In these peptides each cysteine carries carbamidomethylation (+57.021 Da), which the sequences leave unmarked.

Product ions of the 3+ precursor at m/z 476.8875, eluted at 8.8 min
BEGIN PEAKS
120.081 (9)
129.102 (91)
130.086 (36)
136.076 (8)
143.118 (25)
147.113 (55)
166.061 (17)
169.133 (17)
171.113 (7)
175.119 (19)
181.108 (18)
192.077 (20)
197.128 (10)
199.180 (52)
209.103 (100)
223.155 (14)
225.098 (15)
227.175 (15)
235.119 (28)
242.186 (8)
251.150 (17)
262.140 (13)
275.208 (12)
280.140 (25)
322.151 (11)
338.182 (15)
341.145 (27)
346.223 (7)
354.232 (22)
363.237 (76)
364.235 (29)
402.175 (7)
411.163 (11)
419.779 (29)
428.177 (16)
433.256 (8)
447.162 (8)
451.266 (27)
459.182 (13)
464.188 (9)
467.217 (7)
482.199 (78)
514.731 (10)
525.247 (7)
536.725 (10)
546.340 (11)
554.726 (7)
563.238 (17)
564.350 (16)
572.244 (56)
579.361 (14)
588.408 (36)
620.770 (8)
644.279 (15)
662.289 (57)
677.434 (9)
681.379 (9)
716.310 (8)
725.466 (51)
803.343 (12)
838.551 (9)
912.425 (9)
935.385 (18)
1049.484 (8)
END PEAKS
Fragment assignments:
b2 +AH 209.103
b3 +A 280.140
b5 +SD 482.199
b7 +PH 716.310
b8 +S 803.343
b8(2+) 402.175
b10(2+) +PQ 514.731
b11(2+) +D 572.244
b12(2+) +P 620.770
y2-H2O 171.113
b5-H2O 464.188
b11-H2O(2+) 563.238
a2 181.108
int(PHS) 322.151
int(PQD) 341.145
int(HASD) 411.163
int(SPQD) 428.177
int(PHSPQD) 662.289
Suggested sequence: AHASDPHSPQDPVA
Posterior probability: 99%
PTMs: none; Error: -1.6 ppm; Share of listed intensity explained: 33%; Backbone bonds with an ion: 8 of 13; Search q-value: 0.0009; Taxon: Homo sapiens; Order not shown by the fragments: A1-H2, S4-D5, P6-H7, P9-Q10, V13-A14
Further peaks fit a co-eluting peptide: ILHSLLKK (2+), giving y1 147.113, b2 227.175, y2 275.208, b3 364.235, b4 451.266, b5 564.350, y5 588.408, b6 677.434, y6 725.466, y7 838.551

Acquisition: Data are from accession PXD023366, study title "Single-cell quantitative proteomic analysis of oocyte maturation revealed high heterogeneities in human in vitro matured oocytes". The sample is from Homo sapiens. The protease here was trypsin. Fragmentation: HCD; instrument: Q Exactive HF.